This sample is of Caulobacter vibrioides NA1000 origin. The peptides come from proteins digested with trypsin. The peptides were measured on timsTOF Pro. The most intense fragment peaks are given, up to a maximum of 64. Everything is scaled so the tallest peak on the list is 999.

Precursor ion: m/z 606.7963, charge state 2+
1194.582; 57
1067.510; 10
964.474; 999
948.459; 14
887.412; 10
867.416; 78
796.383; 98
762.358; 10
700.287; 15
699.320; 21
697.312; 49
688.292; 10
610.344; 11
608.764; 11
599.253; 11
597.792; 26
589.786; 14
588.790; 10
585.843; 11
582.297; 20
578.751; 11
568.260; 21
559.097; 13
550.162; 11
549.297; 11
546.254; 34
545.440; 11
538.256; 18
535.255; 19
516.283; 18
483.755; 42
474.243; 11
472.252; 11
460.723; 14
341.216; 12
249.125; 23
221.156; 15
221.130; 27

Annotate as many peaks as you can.
582.297: y5
697.312: y6 +D
796.383: y7 +V
867.416: y8 +A
964.474: y9 +P
249.125: b2 +FT
516.283: b5 +PAV
221.130: a2
597.792: precursor-H2O^2
546.254: int PAVDY

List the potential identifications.
FTPAVDYNTGK, probability 0.99

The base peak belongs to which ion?
mz=964.474; ion=y9; description=the last 9 residues (PAVDYNTGK), charge 1+

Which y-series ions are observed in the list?
y5, y6, y7, y8 and y9.